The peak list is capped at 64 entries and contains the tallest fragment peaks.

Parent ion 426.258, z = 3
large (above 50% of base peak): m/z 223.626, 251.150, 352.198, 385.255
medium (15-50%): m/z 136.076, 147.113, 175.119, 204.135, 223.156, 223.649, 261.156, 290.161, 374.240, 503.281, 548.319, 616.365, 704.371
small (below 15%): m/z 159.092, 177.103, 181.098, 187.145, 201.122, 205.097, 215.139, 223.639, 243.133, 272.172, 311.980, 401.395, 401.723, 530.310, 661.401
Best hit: HLTPVILELGGK, probability 0.99
Modifications: none; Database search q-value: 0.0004
Peak identities: 147.113 y1+ | 187.145 int. LT-CO | 204.135 y2+ | 215.139 int. LT | 223.156 a2+ | 243.133 int. LE | 251.150 b2+ | 261.156 y3+ | 352.198 b3+ | 374.240 y4+ | 503.281 y5+ | 530.310 b5-H2O+ | 548.319 b5+ | 616.365 y6+ | 661.401 b6+

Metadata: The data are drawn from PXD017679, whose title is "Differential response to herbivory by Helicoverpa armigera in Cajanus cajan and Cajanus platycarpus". The sample was sourced from Cajanus cajan. Digest: trypsin. Acquisition instrument: Q Exactive HF.